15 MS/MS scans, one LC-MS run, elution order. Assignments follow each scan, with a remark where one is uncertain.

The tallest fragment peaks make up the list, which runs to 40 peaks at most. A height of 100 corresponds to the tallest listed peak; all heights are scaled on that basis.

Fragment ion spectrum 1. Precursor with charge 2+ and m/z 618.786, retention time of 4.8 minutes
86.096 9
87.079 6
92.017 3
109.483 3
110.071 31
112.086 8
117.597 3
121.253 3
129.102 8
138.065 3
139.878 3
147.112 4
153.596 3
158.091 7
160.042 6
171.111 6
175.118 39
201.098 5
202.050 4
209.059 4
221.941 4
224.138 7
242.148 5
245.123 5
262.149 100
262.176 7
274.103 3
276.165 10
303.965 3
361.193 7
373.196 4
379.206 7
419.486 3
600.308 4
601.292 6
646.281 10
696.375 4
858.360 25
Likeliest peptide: QLHPDANNGDR
How sure: 65%
Precursor neutral mass: 1235.557 Da
Annotated peaks: 175.118 = y1 | 646.281 = y6 | 858.360 = y8 | 242.148 = b2 | 379.206 = b3 | 158.091 = y1-NH3 | 224.138 = b2-H2O | 361.193 = b3-H2O | 86.096 = immonium L/I | 110.071 = immonium H | 112.086 = immonium R-NH3

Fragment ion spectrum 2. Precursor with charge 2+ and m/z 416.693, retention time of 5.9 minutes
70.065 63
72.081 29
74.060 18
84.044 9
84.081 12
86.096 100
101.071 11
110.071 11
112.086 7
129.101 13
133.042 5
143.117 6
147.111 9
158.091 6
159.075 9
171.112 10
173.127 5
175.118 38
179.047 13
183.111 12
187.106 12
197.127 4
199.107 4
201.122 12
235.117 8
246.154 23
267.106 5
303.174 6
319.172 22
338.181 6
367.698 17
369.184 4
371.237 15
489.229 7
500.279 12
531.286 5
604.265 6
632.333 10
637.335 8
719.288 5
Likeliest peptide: LDDGADAR
How sure: 60%
Precursor neutral mass: 831.371 Da
Annotated peaks: 175.118 = y1 | 246.154 = y2 | 604.265 = y6 | 719.288 = y7 | 158.091 = y1-NH3 | 201.122 = a2 | 86.096 = immonium L/I | 112.086 = immonium R-NH3

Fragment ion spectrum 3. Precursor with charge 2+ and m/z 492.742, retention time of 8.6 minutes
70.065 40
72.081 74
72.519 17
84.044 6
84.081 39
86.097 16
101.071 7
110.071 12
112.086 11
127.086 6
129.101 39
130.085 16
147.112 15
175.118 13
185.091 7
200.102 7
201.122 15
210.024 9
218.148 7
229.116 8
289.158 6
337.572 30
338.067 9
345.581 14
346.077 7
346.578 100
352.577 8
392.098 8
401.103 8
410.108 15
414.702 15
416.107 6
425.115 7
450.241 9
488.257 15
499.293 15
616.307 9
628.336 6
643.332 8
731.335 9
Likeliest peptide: VGPDQAQGGR
How sure: 90%
Modified residues: none | Theoretical neutral mass: 983.4785 Da | Precursor neutral mass: 983.469 Da
Annotated peaks: 175.118 = y1 | 289.158 = y3 | 488.257 = y5 | 616.307 = y6 | 731.335 = y7 | 414.702 = y8++ | 129.101 = a2 | 70.065 = immonium P | 72.081 = immonium V | 84.044 = immonium Q-NH3 | 101.071 = immonium Q | 112.086 = immonium R-NH3

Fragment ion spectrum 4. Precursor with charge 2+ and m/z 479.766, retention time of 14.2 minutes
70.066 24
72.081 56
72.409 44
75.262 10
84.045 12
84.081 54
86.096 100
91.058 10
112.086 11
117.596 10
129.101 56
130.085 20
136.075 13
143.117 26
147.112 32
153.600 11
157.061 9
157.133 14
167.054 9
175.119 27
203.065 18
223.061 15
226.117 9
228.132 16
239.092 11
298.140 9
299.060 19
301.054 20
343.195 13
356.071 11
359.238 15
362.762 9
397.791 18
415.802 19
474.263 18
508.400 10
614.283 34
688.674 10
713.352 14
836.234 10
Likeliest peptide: not identified
Precursor neutral mass: 957.517 Da

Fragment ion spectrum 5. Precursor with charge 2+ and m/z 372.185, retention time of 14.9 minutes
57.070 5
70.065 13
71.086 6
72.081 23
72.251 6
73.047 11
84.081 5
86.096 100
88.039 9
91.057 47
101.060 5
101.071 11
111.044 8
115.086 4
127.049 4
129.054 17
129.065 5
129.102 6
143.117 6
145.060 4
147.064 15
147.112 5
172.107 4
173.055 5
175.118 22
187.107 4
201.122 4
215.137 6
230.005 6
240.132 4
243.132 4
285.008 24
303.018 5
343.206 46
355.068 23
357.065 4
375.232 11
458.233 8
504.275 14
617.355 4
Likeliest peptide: DGLDPAR
How sure: 60%
Precursor neutral mass: 742.355 Da
Annotated peaks: 175.118 = y1 | 343.206 = y3 | 458.233 = y4 | 173.055 = b2 | 88.039 = a1 | 145.060 = a2 | 70.065 = immonium P | 86.096 = immonium L/I

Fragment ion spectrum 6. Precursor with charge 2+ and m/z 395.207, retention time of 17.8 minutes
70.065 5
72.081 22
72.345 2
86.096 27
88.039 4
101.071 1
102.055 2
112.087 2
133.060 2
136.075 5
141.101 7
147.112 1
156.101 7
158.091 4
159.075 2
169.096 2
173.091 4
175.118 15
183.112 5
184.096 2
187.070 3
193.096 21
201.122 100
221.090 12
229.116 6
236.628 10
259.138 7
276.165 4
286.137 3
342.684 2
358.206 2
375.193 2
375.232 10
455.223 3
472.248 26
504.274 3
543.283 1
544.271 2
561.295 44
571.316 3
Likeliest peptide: DIGEVTR
How sure: 85%
Modified residues: none | Theoretical neutral mass: 788.4028 Da | Precursor neutral mass: 788.399 Da
Annotated peaks: 175.118 = y1 | 276.165 = y2 | 375.232 = y3 | 504.274 = y4 | 561.295 = y5 | 229.116 = b2 | 286.137 = b3 | 158.091 = y1-NH3 | 259.138 = y2-NH3 | 358.206 = y3-NH3 | 543.283 = y5-H2O | 544.271 = y5-NH3 | 88.039 = a1 | 201.122 = a2 | 159.075 = internal-GE-CO | 187.070 = internal-GE | 72.081 = immonium V | 86.096 = immonium L/I | 102.055 = immonium E | 112.087 = immonium R-NH3

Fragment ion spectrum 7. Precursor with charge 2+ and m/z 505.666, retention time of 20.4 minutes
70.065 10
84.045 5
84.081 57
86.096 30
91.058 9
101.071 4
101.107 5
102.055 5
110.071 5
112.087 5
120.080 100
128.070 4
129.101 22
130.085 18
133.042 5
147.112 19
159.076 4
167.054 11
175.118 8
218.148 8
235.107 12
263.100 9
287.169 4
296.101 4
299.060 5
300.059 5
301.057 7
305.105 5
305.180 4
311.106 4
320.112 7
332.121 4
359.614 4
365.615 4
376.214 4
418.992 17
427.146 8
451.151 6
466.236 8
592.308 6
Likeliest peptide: no peptide assigned
Precursor neutral mass: 1009.317 Da

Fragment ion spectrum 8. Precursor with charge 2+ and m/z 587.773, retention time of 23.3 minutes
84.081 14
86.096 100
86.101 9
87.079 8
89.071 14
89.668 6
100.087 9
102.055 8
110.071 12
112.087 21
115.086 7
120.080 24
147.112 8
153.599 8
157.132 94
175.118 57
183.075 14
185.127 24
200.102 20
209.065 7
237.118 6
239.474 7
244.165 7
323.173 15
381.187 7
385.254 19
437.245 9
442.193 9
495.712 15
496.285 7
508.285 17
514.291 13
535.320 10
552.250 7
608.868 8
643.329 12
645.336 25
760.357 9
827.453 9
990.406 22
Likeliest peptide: ALDDDHAYVR
How sure: 90%
Modified residues: none | Theoretical neutral mass: 1173.5415 Da | Precursor neutral mass: 1173.531 Da
Annotated peaks: 175.118 = y1 | 437.245 = y3 | 508.285 = y4 | 645.336 = y5 | 323.173 = y5++ | 760.357 = y6 | 990.406 = y8 | 495.712 = y8++ | 552.250 = y9++ | 185.127 = b2 | 157.132 = a2 | 86.096 = immonium L/I | 110.071 = immonium H | 112.087 = immonium R-NH3

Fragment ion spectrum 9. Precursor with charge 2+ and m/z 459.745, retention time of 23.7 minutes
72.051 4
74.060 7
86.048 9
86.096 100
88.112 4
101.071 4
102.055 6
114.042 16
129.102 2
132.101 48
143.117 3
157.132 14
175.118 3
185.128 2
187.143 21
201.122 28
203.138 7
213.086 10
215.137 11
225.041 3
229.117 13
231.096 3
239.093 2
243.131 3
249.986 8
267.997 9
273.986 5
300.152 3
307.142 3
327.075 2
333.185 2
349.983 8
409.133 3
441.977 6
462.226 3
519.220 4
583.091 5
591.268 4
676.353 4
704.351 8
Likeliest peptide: TLLEEGTR
How sure: 80%
Precursor neutral mass: 917.475 Da
Annotated peaks: 175.118 = y1 | 333.185 = y3 | 462.226 = y4 | 591.268 = y5 | 704.351 = y6 | 215.137 = b2 | 74.060 = a1 | 187.143 = a2 | 86.096 = immonium L/I | 102.055 = immonium E

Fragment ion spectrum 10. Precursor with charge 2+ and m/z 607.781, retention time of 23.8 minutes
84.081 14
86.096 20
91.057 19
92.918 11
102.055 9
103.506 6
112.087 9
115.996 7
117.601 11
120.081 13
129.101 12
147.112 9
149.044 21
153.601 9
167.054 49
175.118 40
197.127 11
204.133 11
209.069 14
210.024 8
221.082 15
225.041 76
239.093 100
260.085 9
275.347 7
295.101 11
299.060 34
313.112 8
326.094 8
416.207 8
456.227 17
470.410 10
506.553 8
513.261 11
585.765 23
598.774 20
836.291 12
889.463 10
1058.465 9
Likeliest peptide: no peptide assigned
Precursor neutral mass: 1213.547 Da

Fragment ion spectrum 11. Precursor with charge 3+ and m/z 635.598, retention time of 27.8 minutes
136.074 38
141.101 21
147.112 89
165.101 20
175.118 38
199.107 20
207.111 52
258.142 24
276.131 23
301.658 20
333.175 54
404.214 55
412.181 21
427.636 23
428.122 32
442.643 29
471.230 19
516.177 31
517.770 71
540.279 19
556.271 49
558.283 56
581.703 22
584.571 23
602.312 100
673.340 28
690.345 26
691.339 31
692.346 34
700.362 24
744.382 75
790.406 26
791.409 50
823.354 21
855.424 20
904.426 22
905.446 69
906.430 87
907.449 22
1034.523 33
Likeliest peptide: not identified
Precursor neutral mass: 1903.772 Da

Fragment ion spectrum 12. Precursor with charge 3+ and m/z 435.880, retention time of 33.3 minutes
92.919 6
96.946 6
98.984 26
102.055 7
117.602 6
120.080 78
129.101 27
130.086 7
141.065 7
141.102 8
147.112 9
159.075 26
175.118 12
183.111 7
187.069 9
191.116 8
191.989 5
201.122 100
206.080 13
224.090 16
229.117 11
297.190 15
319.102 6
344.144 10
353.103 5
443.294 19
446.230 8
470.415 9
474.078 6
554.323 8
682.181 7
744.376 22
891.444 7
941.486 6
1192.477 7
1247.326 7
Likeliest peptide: DLDAFGDEPAKK
How sure: 95%
Modified residues: none | Theoretical neutral mass: 1304.6248 Da | Precursor neutral mass: 1304.618 Da
Annotated peaks: 147.112 = y1 | 443.294 = y4 | 744.376 = y7 | 891.444 = y8 | 446.230 = y8++ | 229.117 = b2 | 344.144 = b3 | 129.101 = y1-H2O | 130.086 = y1-NH3 | 554.323 = y5-H2O | 201.122 = a2 | 159.075 = internal-DA-CO | 187.069 = internal-DA | 297.190 = internal-PAK | 102.055 = immonium E | 120.080 = immonium F

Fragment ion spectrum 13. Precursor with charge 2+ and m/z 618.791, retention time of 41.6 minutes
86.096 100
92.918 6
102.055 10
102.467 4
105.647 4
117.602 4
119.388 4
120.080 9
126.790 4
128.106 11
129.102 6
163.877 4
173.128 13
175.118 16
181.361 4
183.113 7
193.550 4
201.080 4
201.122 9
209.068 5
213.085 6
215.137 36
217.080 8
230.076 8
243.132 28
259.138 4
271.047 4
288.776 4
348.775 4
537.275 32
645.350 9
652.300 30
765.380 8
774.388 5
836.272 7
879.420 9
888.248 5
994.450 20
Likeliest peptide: unassigned
Precursor neutral mass: 1235.567 Da

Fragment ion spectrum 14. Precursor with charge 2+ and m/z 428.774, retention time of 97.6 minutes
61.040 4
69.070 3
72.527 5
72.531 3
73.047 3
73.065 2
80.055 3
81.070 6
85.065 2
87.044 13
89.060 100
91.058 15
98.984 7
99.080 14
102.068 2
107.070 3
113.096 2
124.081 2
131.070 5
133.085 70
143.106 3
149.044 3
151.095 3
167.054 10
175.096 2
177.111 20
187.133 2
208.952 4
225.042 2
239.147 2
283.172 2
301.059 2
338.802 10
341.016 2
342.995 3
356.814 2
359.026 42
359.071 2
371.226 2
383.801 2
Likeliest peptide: no confident match
Precursor neutral mass: 855.533 Da

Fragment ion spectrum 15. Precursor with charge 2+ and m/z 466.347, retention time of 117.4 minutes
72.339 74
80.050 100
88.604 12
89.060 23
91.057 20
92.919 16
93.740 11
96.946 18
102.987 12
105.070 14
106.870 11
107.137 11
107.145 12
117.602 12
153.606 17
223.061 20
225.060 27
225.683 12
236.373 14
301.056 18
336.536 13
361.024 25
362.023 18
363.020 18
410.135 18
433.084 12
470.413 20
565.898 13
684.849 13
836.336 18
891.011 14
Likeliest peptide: unknown
Precursor neutral mass: 930.679 Da

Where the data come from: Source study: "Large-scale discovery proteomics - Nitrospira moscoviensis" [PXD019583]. The sample under study is from Nitrospira moscoviensis. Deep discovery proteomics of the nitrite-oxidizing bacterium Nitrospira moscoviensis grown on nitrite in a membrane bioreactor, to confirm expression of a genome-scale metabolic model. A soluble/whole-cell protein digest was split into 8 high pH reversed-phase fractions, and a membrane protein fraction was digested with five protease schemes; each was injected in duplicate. Experimental condition: run type: fraction series; strain: M-1; genome: NZ_CP011801.1; material: cells; medium: NOB mineral salts medium with nitrite; setting: membrane bioreactor, steady state; extract: soluble protein fraction, high pH reversed-phase fractionated; fraction: high pH fraction 1. The enzyme used for digestion was trypsin. Note that the instrument was Q Exactive.